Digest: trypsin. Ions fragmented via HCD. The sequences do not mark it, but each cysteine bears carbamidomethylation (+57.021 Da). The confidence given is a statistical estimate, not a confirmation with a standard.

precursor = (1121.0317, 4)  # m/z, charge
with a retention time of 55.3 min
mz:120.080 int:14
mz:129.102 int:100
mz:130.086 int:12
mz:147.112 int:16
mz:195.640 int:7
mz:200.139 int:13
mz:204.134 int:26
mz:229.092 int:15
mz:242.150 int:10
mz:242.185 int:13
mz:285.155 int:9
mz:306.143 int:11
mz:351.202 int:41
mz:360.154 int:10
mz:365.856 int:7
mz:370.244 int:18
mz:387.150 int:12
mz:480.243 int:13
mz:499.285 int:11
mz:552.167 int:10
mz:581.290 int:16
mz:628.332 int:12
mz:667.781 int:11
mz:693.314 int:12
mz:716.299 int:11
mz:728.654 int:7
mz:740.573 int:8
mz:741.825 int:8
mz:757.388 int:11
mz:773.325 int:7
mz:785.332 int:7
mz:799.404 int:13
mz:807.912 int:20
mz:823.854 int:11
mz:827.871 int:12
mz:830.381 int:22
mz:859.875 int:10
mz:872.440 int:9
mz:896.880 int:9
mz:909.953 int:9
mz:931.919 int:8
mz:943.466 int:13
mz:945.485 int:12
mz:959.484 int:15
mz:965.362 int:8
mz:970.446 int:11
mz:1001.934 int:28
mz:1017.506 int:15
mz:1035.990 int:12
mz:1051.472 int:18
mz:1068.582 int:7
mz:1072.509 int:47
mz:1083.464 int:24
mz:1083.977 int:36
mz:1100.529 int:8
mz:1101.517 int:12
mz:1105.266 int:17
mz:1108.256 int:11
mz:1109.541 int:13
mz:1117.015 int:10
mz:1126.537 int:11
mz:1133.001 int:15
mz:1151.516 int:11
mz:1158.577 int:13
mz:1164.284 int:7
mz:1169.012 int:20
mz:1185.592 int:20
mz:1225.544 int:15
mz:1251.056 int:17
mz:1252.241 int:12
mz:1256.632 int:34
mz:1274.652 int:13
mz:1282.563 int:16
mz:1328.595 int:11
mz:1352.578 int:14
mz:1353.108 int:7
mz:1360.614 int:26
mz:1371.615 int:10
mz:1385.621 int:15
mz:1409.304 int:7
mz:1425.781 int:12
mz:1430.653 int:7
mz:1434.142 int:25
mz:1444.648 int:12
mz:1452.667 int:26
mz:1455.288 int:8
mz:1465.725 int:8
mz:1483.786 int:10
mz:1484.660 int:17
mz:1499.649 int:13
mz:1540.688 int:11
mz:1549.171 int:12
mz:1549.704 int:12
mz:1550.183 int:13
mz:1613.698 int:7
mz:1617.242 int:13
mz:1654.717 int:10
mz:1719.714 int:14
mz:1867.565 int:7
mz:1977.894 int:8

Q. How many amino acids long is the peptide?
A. 40 amino acid residues.

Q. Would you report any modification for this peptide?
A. Yes. Modification entry: oxidation on M27.

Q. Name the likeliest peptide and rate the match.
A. KLQEESDLELAKETFGVNNAVYGIDAM[+15.9949]NPSSRDDFTEFGK [firm]

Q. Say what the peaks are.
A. 147.112 (y1) | 204.134 (y2) | 351.202 (y3) | 480.243 (y4) | 581.290 (y5) | 1385.621 (y12) | 693.314 (y12(2+)) | 1499.649 (y13) | 823.854 (y14(2+)) | 1001.934 (y18(2+)) | 1083.464 (y19(2+)) | 1133.001 (y20(2+)) | 1225.544 (y22(2+)) | 1282.563 (y23(2+)) | 1360.614 (y25(2+)) | 1434.142 (y26(2+)) | 1484.660 (y27(2+)) | 1549.171 (y28(2+)) | 242.185 (b2) | 370.244 (b3) | 499.285 (b4) | 628.332 (b5) | 830.381 (b7) | 943.466 (b8) | 1072.509 (b9) | 1185.592 (b10) | 1256.632 (b11) | 757.388 (b13(2+)) | 807.912 (b14(2+)) | 909.953 (b16(2+)) | 959.484 (b17(2+)) | 1158.577 (b21(2+)) | 129.102 (y1-H2O) | 130.086 (y1-NH3) | 741.825 (y13-NH3(2+)) | 1051.472 (y19-CH4SO(2+)) | 1452.667 (y27-CH4SO(2+)) | 1540.688 (y28-NH3(2+)) | 799.404 (b14-NH3(2+)) | 872.440 (b15-H2O(2+)) | 1100.529 (b20-NH3(2+)) | 200.139 (int. AK) | 229.092 (int. NN) | 242.150 (int. LQ) | 285.155 (int. NAV) | 306.143 (int. TFG) | 387.150 (int. QEE) | 120.080 (Imm-F)

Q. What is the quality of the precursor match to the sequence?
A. Compared with the calculated m/z (1121.0327), the error amounts to -0.9 ppm.